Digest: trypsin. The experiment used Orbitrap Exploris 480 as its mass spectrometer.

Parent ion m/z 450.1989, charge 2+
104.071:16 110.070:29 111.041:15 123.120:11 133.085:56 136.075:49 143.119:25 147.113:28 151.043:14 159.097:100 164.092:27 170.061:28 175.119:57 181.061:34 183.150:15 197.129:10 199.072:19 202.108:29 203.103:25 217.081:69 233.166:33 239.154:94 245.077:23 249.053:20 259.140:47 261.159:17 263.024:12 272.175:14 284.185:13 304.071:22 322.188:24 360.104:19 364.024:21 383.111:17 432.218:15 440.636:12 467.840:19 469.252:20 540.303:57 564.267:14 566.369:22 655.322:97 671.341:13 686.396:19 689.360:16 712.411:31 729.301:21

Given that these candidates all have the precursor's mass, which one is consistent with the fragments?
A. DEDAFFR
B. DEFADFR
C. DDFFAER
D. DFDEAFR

A, namely DEDAFFR.

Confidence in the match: 99%
Marked peaks: 655.322 y5; 217.081 a2; 175.119 y1; 322.188 y2; 245.077 b2; 469.252 y3; 360.104 b3